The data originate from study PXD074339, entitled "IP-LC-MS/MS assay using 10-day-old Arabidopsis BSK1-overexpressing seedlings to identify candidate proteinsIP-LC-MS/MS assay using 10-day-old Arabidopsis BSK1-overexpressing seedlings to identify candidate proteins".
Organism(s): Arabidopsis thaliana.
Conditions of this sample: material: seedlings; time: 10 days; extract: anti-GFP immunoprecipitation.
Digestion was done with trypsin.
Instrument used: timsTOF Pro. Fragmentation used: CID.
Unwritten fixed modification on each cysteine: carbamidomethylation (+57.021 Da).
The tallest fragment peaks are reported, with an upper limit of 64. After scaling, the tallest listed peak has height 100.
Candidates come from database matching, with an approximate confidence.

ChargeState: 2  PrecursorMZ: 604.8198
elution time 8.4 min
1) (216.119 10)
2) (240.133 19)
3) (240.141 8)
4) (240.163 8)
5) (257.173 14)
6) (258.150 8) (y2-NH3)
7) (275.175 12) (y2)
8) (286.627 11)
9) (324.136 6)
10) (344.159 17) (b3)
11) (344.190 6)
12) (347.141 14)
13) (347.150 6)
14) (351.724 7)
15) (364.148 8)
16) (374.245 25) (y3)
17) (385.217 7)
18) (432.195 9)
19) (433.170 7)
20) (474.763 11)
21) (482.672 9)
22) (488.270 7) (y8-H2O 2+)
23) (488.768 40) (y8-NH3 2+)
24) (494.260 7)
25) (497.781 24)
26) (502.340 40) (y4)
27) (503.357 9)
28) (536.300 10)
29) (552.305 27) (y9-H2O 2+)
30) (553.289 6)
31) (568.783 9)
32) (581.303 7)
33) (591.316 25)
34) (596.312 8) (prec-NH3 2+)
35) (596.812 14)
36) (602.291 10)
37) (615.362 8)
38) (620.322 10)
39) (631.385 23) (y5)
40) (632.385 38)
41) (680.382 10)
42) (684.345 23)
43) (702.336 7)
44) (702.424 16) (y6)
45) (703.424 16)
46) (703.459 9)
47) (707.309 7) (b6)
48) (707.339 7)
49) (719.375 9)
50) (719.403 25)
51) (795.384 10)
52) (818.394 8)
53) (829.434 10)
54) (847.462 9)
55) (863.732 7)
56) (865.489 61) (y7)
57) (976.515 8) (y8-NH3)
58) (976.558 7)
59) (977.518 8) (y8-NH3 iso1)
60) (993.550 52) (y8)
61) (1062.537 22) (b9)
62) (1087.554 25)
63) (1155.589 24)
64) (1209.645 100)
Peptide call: SQQYAEKVQK
How sure: 0.99
Mods: none | Formula: C52H85N15O18 | Calculated mass: 1207.6197 Da | Mass error: +4.4 ppm | Bonds covered: 8 of 9 | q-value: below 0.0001